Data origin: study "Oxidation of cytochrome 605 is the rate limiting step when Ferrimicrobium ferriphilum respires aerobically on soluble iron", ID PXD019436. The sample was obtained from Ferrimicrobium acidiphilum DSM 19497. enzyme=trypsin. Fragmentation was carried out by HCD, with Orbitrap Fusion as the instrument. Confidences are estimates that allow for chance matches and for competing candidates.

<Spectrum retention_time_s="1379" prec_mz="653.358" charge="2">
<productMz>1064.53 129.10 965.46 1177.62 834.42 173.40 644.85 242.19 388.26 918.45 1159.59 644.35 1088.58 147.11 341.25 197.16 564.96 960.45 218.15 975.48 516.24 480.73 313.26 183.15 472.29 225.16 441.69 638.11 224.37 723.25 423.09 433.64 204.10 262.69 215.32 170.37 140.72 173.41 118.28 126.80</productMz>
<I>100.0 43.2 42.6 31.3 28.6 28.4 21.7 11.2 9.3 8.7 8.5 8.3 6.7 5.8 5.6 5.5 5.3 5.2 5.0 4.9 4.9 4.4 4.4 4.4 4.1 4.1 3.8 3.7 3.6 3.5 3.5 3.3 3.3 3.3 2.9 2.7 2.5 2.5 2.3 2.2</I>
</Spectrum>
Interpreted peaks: 147.11 is y1; 218.15 is y2; 388.26 is y4; 834.42 is y8; 965.46 is y9; 1064.53 is y10; 1177.62 is y11; 242.19 is b2; 341.25 is b3; 472.29 is b4; 918.45 is b8; 975.48 is b9; 1088.58 is b10; 1159.59 is b11; 129.10 is y1-H2O; 225.16 is b2-NH3; 313.26 is a3; 644.35 is prec-H2O^2; 644.85 is prec-NH3^2
Shortlist:
#1 KIVMTTEDGIAK | confident
PTMs: none | Cleavages seen: 8 of 11 | Organism: Ferrimicrobium acidiphilum | Measured neutral mass: 1304.701 Da | Stretches of unproven order: T5-D8